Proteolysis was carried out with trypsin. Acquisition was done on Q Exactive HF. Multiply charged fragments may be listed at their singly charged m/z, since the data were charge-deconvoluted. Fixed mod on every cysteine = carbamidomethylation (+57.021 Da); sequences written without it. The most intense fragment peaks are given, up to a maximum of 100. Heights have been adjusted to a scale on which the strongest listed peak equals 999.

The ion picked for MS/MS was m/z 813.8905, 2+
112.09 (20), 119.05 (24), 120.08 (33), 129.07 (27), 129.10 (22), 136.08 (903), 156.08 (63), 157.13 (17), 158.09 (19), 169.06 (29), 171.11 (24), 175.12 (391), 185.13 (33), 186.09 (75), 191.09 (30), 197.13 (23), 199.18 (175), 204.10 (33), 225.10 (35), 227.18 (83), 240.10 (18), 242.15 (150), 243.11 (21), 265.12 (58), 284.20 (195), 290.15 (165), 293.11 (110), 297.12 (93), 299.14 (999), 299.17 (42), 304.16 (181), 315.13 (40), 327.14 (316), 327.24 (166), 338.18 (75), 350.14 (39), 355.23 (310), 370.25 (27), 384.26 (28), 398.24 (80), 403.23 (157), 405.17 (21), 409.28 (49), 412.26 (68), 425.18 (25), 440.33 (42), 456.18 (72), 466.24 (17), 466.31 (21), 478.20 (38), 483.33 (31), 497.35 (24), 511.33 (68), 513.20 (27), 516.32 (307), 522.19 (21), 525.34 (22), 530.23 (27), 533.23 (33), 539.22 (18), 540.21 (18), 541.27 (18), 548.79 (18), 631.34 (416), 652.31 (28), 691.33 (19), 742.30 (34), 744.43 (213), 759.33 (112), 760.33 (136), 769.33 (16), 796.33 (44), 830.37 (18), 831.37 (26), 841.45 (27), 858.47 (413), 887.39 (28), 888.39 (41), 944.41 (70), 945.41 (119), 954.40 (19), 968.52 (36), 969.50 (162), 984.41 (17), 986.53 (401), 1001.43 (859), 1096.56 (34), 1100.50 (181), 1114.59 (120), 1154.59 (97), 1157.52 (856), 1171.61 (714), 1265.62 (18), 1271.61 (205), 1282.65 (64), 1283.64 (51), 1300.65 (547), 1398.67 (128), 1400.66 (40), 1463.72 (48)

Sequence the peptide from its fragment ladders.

Precursor neutral mass is 1625.766 Da (m/z 813.8905, charge state 2+).

y series (read from the C-terminus; start 19.018, water plus a proton):
y1 175.12: +156.10 = R
y2 304.16: +129.04 = E
y3 403.23: +99.07 = V
y4 516.32: +113.09 = L/I
y5 631.34: +115.02 = D
y6 744.43: +113.09 = L/I
y7 858.47: +114.04 = N
y8 986.53: +128.06 = Q
y9 1114.59: +128.06 = Q
y10 1171.61: +57.02 = G
y11 1300.65: +129.04 = E
y12 1463.72: +163.07 = Y
Delta mass, final y ion to intact peptide (MH+): 163.05 = Y

Reading from the N-terminal end, the b series starts at a proton (1.007):
b2 327.14: +326.13 = possibly Y + Y
b3 456.18: +129.04 = E
b4 513.20: +57.02 = G

The peptide that matches is YYEGQQNIDLVER, with a calculated mass of 1625.769 Da. Note that the steps do not separate L from I.

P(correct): 0.99
Fragment assignments: 299.14 is a2, 136.08 is Y immonium, 1171.61 is y10, 1300.65 is y11, 631.34 is y5, 858.47 is y7, 986.53 is y8, 175.12 is y1, 327.14 is b2, 516.32 is y4, 744.43 is y6, 304.16 is y2, 969.50 is y8-NH3, 403.23 is y3, 1114.59 is y9, 293.11 is int(YE), 1154.59 is y10-NH3, 297.12 is int(EGQ-H2O), 186.09 is int(GQ), 456.18 is b3, 1282.65 is y11-H2O, 265.12 is int(YE-CO), 1463.72 is y12, 315.13 is int(EGQ), 350.14 is int(YEG), 478.20 is int(YEGQ), 968.52 is y8-H2O, 513.20 is b4, 841.45 is y7-NH3, 243.11 is int(QN), 112.09 is R-NH3 immonium, 158.09 is y1-NH3, 548.79 is y9-H2O(2+)